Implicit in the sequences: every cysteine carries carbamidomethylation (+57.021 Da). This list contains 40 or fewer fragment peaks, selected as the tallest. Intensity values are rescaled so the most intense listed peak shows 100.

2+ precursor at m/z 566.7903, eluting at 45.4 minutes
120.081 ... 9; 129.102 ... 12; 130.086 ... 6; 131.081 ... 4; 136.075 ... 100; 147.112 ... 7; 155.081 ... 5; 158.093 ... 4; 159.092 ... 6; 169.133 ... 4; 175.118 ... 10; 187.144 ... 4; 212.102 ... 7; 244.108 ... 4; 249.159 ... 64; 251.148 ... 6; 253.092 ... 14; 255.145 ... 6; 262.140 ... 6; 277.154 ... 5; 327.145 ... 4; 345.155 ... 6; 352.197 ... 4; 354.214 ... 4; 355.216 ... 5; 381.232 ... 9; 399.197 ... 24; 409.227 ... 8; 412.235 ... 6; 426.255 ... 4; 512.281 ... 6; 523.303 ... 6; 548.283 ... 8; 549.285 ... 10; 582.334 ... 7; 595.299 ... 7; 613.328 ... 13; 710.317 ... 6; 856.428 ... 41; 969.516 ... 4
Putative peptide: YIGWTLHDK, confident, 99%
Precursor error: -4.6 ppm
Intensity explained: 71%
Bonds covered: 7 of 8
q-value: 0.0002
Protein match: Cohesin subunit SA-3 (Stag3, O70576)
Protein's organism: Mus musculus
Neutral mass: 1131.566 Da
Stretches of unproven order: G3-W4
Peaks accounted for: y1 (147.112); y2 (262.140); y3 (399.197); y4 (512.281); y5 (613.328); y7 (856.428); y8 (969.516); b2 (277.154); y1-H2O (129.102); y1-NH3 (130.086); a2 (249.159); internal GW (244.108); internal LH (251.148); internal HD (253.092); internal GWT-H2O (327.145); internal GWT (345.155); internal TLH (352.197); immonium Y (136.075); immonium W (159.092)

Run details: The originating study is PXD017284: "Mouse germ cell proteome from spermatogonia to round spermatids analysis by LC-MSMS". Sampled organism(s): Mus musculus. Sample conditions: material: male germ cells; fraction: fraction 4. The proteins underwent trypsin digestion. The instrument was Q Exactive HF, and the fragmentation method was HCD.